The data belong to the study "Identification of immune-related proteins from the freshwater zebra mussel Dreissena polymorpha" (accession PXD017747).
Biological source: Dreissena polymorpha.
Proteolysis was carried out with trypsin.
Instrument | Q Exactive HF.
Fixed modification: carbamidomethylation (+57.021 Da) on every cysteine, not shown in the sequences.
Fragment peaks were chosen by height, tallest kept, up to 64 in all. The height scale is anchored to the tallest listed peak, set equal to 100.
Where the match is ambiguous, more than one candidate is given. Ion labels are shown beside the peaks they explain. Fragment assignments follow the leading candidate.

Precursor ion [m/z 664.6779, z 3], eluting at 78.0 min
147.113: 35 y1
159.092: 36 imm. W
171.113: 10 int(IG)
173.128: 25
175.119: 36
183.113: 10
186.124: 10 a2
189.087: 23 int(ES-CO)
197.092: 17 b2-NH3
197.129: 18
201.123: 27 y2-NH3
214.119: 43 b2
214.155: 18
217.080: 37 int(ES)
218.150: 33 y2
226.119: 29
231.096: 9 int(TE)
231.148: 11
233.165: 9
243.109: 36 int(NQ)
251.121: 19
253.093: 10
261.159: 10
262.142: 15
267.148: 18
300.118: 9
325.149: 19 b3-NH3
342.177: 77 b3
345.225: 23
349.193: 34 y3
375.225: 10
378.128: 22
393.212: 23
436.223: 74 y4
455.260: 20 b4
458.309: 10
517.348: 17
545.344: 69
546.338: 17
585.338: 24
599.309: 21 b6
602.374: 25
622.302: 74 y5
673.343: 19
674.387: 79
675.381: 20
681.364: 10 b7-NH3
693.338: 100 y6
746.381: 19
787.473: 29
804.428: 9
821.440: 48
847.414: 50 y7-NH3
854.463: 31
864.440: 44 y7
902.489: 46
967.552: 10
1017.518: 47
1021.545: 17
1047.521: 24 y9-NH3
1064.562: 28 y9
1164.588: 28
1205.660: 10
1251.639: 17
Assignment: VNQIGSVTESIK[+43.0058]AWSMAK (confidence 0.90)
Mods: carbamylation on K12
Formula: C86H142N24O28S
Explained intensity: 50%
Bonds covered: 12 of 17
Source protein: Enolase (DPMN_159151, A0A9D4IQG2)
Protein positions: 345-362
Taxon: Dreissena polymorpha
Observed mass: 1991.012 Da
Order not shown by the fragments: V1-N2, G5-S6, V7-E9, S10-I11